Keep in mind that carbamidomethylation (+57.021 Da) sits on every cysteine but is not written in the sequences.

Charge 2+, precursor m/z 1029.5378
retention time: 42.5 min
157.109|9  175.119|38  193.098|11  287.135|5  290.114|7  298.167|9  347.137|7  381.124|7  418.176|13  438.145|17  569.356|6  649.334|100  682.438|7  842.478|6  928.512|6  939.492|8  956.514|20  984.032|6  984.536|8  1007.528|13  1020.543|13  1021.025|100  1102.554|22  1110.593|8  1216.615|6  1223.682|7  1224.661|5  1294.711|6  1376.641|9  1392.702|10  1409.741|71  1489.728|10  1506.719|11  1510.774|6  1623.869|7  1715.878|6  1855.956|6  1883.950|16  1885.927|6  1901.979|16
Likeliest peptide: RWLLLCNPGLADTIMER
Reliability: confident, 99%
Mods: only the fixed ones | Formula: C90H148N26O25S2 | Mass error: +2.9 ppm | Bonds covered: 13 of 16 | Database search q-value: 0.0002 | Neutral mass: 2057.061 Da | Stretches of unproven order: P8-G9, M15-E16
Assignments: y1 = 175.119 | y5 = 649.334 | y10 = 1102.554 | y11 = 1216.615 | y12 = 1376.641 | y13 = 1489.728 | y15 = 1715.878 | y16 = 1901.979 | b4 = 569.356 | b5 = 682.438 | b6 = 842.478 | b7 = 956.514 | b9 = 1110.593 | b10 = 1223.682 | b11 = 1294.711 | b12 = 1409.741 | b13 = 1510.774 | b14 = 1623.869 | b16 = 1883.950 | y1-H2O = 157.109 | y2-NH3 = 287.135 | y3-NH3 = 418.176 | b7-NH3 = 939.492 | b12-NH3 = 1392.702 | a16 = 1855.956 | parent-H2O²⁺ = 1020.543 | parent-NH3²⁺ = 1021.025

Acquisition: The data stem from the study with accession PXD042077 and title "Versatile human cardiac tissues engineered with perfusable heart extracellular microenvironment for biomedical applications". The material is from Sus scrofa domesticus. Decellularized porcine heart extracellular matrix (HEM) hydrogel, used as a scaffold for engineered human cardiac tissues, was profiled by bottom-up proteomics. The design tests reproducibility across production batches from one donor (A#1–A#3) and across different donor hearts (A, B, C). Sample details: material: decellularized heart extracellular matrix hydrogel. enzyme=trypsin. Precursors were fragmented using HCD; instrument: Q Exactive HF.